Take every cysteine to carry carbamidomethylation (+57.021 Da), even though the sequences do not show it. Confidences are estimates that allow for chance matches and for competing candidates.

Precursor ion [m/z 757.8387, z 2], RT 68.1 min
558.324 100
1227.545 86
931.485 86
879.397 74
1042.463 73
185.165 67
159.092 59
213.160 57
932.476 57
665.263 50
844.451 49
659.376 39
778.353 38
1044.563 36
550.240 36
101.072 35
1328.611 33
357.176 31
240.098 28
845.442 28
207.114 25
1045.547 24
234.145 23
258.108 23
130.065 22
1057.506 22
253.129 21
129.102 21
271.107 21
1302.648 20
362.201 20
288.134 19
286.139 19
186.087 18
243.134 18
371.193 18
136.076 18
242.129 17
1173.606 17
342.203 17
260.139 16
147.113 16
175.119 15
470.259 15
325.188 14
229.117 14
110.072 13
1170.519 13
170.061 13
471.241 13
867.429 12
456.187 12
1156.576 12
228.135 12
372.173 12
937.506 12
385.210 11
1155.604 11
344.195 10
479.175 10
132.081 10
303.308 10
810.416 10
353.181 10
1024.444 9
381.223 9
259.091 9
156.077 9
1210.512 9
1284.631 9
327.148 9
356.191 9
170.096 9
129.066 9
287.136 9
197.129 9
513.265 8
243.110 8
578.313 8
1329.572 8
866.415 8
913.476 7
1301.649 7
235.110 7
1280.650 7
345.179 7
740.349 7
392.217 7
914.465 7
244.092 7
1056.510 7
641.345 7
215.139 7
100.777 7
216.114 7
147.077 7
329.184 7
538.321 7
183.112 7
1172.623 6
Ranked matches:
- WTGQYTLDCNTR [firm]
Modifications: only the fixed ones; Share of listed intensity explained: 28%; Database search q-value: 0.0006; Order taken from the database: W1-T2, C9-T11
Annotation: 101.072 (imm(Q)), 136.076 (imm(Y)), 159.092 (imm(W)), 175.119 (y1), 260.139 (a2), 287.136 (int(TGQ)), 288.134 (b2), 327.148 (b3-H2O), 456.187 (b4-NH3), 550.240 (y4), 665.263 (y5), 778.353 (y6), 879.397 (y7), 1024.444 (y8-H2O), 1042.463 (y8), 1170.519 (y9), 1210.512 (y10-NH3), 1227.545 (y10)

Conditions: For digestion, trypsin was used. These are HCD spectra.